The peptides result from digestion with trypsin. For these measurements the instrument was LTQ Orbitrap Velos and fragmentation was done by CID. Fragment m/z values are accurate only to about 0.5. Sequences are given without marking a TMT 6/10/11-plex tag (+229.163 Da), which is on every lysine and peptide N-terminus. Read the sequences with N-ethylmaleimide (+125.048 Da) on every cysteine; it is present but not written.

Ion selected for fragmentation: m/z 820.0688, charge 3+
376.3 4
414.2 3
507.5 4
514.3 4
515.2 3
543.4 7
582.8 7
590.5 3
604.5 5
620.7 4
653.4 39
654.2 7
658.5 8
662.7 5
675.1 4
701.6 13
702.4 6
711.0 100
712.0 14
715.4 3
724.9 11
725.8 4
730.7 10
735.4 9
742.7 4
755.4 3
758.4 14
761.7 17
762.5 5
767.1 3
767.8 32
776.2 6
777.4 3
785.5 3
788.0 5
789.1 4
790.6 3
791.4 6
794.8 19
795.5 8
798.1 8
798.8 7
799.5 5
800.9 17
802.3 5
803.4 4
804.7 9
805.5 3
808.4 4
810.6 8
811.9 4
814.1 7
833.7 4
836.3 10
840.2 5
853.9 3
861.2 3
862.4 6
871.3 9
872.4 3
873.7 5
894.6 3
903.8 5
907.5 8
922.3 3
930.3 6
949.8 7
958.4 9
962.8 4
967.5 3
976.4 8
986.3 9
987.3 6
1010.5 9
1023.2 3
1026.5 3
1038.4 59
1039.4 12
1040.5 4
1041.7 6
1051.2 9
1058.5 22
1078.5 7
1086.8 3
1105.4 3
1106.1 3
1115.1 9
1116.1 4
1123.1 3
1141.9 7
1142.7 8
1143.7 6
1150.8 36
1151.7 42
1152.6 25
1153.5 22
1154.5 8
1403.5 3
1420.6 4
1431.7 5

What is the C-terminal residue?
K, that is, lysine.

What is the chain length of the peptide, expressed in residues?
Residue count: 16.

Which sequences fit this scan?
#1 LAEQAERYDDMATCMK, very strong, 99%

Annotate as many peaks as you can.
376.3	y1
414.2	b2
543.4	b3
653.4	b9²⁺
711.0	b10²⁺
735.4	y3
767.8	b11-H2O²⁺ or b11-NH3²⁺
794.8	y10²⁺
836.3	y4
862.4	b13²⁺
871.3	b6
872.4	b6 13C
907.5	y5
958.4	y13²⁺
976.4	b14²⁺
1010.5	b7-NH3
1038.4	y6
1039.4	y6 13C
1058.5	y15²⁺
1420.6	b10
1431.7	y9

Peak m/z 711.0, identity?
The ion b10²⁺ gives the peak at m/z 711.0; it corresponds to the first 10 residues (LAEQAERYDD), charge 2+.

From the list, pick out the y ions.
y1, y3, y4, y5, y6, y9, y10, y13 and y15.

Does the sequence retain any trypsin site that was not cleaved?
Yes: after R7 (1 in all).

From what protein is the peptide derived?
14-3-3 protein theta (Ywhaq, P68254), residues 12 to 27.